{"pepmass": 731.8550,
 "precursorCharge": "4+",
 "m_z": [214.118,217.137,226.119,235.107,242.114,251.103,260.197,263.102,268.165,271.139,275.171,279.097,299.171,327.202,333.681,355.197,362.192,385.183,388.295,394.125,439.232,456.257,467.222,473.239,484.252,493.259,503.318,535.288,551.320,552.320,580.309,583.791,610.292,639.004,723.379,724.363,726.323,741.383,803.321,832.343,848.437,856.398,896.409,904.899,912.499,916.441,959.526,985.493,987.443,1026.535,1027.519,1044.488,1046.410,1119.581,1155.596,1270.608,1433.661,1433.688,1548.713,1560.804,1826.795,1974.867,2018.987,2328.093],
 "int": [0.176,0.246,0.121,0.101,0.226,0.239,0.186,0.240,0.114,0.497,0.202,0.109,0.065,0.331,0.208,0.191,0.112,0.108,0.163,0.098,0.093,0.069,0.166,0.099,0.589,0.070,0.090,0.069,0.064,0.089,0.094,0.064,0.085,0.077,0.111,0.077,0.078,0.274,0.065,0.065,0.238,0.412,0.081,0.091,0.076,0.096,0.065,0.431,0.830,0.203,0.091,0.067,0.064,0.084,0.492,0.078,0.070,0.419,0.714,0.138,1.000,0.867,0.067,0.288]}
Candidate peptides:
1. NGVNVISGPIFDYDYDGLHDTEDKIK [99%]
PTMs: none | Chemical formula: C130H194N32O45 | Calculated mass: 2923.3876 Da | Explained intensity: 71% | Protein's organism: Homo sapiens | Observed mass: 2923.391 Da
Assignments:
214.118 → internal-VN
235.107 → internal-FD-CO
242.114 → internal-SGP
251.103 → internal-DY-CO
260.197 → y2
263.102 → internal-FD
268.165 → internal-GPI
271.139 → b3
279.097 → internal-DY
327.202 → internal-NVI
355.197 → internal-ISGP
385.183 → b4
388.295 → y3
394.125 → internal-DYD
456.257 → a5
467.222 → b5-NH3
473.239 → internal-PIFD
484.252 → b5
503.318 → y4
580.309 → b6-NH3
723.379 → b8-H2O
724.363 → b8-NH3
741.383 → b8
848.437 → y7
856.398 → y14^2
904.899 → y15-H2O^2
985.493 → y8
987.443 → y16^2
1155.596 → y10
1270.608 → y11
1433.688 → y12
1548.713 → y13
1826.795 → b17
2328.093 → y20

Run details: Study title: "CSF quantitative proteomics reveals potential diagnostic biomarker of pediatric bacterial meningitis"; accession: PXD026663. Organism(s): Homo sapiens. Label-free proteomics of cerebrospinal fluid from children with bacterial meningitis, viral meningitis and non-infected hospital controls. The aim is to find proteins that distinguish bacterial meningitis from the other groups as diagnostic biomarkers. Experimental condition: material: cerebrospinal fluid. Enzyme: trypsin. Mass spectrometer: Q Exactive. Peaks come from MaxQuant's processed lists, in which most multiply charged fragments are given as 1+.